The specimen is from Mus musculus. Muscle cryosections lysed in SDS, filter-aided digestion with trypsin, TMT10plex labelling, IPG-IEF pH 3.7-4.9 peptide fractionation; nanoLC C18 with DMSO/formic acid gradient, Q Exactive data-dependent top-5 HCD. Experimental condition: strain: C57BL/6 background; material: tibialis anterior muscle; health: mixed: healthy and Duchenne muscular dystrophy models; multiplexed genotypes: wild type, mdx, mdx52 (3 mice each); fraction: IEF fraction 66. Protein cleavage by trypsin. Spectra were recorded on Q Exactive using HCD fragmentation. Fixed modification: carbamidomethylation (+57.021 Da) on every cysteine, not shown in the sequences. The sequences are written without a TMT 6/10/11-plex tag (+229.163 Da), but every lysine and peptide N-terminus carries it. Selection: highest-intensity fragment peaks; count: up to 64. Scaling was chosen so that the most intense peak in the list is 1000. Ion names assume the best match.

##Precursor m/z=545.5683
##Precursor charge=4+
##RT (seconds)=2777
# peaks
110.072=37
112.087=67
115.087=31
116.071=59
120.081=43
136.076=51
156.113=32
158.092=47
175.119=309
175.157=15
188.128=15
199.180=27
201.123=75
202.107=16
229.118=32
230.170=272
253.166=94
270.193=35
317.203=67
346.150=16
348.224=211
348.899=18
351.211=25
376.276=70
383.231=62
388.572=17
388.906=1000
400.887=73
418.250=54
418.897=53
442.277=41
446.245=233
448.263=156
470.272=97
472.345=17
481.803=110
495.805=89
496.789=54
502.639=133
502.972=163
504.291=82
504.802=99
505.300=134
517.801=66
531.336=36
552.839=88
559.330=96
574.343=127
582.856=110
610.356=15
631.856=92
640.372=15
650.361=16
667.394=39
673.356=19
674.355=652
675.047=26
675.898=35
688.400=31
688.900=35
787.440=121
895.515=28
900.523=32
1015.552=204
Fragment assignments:
immonium R-NH3	112.087
immonium Y	136.076
y1-NH3	158.092
y1	175.119
internal-LD-CO	201.123
internal-LD	229.118
cleaved tag	230.170
internal-IR	270.193
b1	317.203
y3^2	348.224
y6^3	351.211
y7^3	388.906
a2	418.250
b2	446.245
y5^2	448.263
internal-IRAE	470.272
y10^3	502.639
y10^3 M+1	502.972
y6-NH3^2	517.801
a3	531.336
b3	559.330
y7-NH3^2	574.343
y7^2	582.856
y8-NH3^2	631.856
y8^2	640.372
b4	674.355
y9-NH3^2	688.400
y9-NH3^2 M+1	688.900
b5	787.440
y5	895.515
b6	900.523
b7	1015.552
Top hit: SELDLLDIRAEYKR [firm]
PTMs: only the fixed ones; Formula: C91[13C]8H165N23[15N]2O29; Theoretical neutral mass: 2178.2414 Da; Precursor error: +1.2 ppm; Matched intensity: 75%; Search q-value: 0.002; Protein match: Annexin A11 (Anxa11, P97384); Taxon: Mus musculus; Order taken from the database: A10-E11, Y12-K13